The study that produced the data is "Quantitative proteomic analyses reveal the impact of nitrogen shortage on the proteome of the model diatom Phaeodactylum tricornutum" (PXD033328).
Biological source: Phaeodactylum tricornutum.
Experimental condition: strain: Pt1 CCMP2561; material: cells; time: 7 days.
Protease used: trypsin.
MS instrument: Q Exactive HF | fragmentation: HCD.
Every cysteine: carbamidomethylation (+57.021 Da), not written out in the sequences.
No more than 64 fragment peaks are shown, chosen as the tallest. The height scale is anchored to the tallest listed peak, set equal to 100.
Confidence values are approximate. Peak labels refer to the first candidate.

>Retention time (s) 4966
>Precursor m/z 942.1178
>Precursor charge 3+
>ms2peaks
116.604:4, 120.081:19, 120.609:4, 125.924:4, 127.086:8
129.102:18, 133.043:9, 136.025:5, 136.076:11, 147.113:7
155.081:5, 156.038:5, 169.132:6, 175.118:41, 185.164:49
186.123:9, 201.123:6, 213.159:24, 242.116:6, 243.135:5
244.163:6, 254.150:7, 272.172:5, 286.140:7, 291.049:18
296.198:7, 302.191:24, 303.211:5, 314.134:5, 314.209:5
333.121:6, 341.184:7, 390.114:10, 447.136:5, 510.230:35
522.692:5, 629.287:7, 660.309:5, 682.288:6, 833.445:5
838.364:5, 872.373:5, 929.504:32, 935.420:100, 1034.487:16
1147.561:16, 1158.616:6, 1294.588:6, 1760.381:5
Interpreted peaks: 120.081 -> F immonium; 127.086 -> internal-PG-CO; 133.043 -> C(cam) immonium; 136.076 -> Y immonium; 155.081 -> internal-PG; 175.118 -> y1+; 185.164 -> a2+; 201.123 -> internal-VT; 213.159 -> b2+; 254.150 -> internal-VPG; 296.198 -> b3-H2O+; 314.209 -> b3+; 333.121 -> internal-TAC; 510.230 -> y4+; 682.288 -> y6+; 838.364 -> y8+; 935.420 -> y9+; 1034.487 -> y10+; 1147.561 -> y11+
Candidate sequences:
* IVTACVDEGLNDDKFIVPGVGDYGDR	90%
Mods: only the fixed ones
Elemental formula: C122H190N32O43S
Precursor mass error: -2.5 ppm
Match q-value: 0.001
From protein: uracil phosphoribosyltransferase (PTTT1_LOCUS46222, A0A8J9T4Z8)
Taxon: Phaeodactylum tricornutum